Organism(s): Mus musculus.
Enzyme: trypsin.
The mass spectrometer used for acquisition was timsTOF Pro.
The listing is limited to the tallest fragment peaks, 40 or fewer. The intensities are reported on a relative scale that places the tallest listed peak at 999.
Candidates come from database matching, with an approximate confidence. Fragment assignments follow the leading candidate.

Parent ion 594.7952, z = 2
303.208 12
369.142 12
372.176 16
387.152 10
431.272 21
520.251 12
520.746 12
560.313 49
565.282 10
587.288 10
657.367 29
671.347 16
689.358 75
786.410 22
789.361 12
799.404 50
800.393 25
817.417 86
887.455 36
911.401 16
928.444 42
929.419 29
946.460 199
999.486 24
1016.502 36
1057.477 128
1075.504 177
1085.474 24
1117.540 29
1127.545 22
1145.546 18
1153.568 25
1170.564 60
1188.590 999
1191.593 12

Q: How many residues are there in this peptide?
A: 9 residues in total.

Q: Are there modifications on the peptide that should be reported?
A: No reportable modification.

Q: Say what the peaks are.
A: 431.272 (y3 +QRK), 560.313 (y4 +E), 689.358 (y5 +E), 817.417 (y6 +Q), 946.460 (y7 +E), 1075.504 (y8 +E), 372.176 (b3 +IEE), 671.347 (y5-H2O), 799.404 (y6-H2O), 800.393 (y6-NH3), 928.444 (y7-H2O), 1188.590 (parent), 369.142 (EEQ-H2O internal), 387.152 (EEQ internal)

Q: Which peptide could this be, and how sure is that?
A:
* IEEQEEQRK | very high, 99%

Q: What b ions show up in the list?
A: b3.

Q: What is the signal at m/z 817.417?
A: m/z 817.417 is due to y6, that is, the last 6 residues (QEEQRK), charge 1+.